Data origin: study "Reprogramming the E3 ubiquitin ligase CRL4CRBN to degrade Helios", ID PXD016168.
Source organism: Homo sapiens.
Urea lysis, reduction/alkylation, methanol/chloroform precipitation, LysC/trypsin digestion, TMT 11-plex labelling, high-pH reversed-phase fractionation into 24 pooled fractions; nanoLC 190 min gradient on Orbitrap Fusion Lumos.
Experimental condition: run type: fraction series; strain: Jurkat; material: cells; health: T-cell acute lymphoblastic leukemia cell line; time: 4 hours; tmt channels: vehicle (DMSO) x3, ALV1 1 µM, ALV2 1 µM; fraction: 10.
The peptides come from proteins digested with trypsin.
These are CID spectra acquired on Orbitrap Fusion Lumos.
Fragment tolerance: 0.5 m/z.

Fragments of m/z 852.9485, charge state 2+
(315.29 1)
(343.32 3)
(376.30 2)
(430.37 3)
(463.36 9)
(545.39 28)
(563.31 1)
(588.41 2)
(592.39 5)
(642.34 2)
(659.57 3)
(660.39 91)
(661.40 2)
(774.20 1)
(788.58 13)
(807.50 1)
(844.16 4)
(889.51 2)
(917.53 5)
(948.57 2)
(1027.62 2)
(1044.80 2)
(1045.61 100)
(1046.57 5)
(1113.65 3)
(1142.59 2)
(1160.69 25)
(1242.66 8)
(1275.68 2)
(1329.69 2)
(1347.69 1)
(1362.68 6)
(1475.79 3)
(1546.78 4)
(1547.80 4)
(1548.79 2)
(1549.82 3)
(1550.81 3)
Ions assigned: y1 at 376.30, y2 at 463.36, y3 at 592.39, y5 at 788.58, y7 at 1045.61, y8 at 1160.69, y10 at 1362.68, b1 at 343.32, b2 at 430.37, b3 at 545.39, b4 at 660.39, b6 at 917.53, b8 at 1113.65, b9 at 1242.66, b10 at 1329.69, y7-H2O at 1027.62, a1 at 315.29, p-H2O++ at 844.16, b4 isotope at 661.40, y7 isotope at 1046.57
ID: [+229.1629]-LSDDPC[+57.0215]PVESK[+229.1629] - 99%
Modifications: a TMT 6/10/11-plex tag on the N-terminus, carbamidomethylation on C6 and a TMT 6/10/11-plex tag on K11; Calculated mass: 1703.8806 Da; Bonds covered: 8 of 10; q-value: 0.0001; Measured neutral mass: 1703.882 Da; Order not shown by the fragments: P5-C6, P7-V8